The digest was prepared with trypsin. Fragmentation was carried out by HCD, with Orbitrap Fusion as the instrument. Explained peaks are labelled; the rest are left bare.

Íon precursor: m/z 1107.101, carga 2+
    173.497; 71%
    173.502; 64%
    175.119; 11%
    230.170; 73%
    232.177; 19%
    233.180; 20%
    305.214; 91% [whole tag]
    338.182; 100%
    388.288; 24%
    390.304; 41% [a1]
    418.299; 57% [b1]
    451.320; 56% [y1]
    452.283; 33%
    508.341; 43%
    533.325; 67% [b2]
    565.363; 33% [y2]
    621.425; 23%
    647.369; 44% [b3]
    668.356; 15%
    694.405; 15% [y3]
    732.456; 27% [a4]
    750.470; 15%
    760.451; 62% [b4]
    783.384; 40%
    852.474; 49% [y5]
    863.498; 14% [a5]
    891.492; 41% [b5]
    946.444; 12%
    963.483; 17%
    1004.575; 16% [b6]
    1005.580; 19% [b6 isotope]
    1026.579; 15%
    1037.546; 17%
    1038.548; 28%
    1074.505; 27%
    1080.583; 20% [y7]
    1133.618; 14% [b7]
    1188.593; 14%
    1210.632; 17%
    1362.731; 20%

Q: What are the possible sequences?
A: (+304.21)-LDNLMLELDGTENK(+304.21)
Est. probability: 0.99

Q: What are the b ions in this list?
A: b1, b2, b3, b4, b5, b6 and b7.

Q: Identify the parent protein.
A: Gamma-enolase (Eno2, P07323), residues 90 to 103.

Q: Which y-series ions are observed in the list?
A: y1, y2, y3, y5 and y7.

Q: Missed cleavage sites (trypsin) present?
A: No missed cleavages.